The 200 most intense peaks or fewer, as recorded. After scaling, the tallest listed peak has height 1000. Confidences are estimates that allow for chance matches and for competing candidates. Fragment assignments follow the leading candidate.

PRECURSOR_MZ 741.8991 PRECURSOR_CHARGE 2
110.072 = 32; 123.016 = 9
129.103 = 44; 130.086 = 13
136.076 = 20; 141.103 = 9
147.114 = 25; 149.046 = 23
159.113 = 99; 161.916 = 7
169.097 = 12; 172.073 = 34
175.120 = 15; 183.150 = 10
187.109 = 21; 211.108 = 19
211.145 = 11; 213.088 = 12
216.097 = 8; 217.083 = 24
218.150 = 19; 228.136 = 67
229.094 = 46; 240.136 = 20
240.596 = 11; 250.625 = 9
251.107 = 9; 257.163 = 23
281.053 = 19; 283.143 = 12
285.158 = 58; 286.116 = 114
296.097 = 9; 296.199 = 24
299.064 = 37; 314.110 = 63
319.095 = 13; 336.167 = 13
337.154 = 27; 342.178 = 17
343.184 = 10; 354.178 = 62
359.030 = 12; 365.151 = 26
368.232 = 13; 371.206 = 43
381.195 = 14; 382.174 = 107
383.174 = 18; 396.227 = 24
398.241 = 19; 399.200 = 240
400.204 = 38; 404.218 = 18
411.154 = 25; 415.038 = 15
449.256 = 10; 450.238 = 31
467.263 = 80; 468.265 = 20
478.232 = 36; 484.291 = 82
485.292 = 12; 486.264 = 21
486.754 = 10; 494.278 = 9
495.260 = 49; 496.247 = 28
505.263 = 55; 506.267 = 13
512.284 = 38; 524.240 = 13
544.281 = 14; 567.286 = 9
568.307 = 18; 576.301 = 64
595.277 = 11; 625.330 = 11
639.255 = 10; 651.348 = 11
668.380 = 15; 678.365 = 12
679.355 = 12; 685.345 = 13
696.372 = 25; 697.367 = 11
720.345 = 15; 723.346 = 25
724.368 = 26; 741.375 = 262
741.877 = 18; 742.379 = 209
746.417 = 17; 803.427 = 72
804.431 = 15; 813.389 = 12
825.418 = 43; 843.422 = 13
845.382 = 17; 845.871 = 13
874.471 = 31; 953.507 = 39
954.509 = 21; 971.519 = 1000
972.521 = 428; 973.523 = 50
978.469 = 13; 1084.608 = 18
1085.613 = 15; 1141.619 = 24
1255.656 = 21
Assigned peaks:
147.114,y1
1141.619,y10
1255.656,y11
228.136,b2
342.178,b3
129.103,y1-H2O
130.086,y1-NH3
187.109,y2-NH3
211.108,b2-NH3
Top hit: QVNIDQPIENKGK
Confidence: good
Lower-ranked matches: none in contention
Modified residues: none
Chemical formula: C63H107N19O22
Theoretical neutral mass: 1481.7838 Da
Matched intensity: 5%
Backbone bonds with an ion: 3 of 12
Precursor neutral mass: 1481.784 Da

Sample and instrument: Origin (species): Saccharomyces cerevisiae. Conditions of this sample: material: mitochondria; method: Orbitrap Exploris 480, DDA positive mode. The sample was digested using trypsin.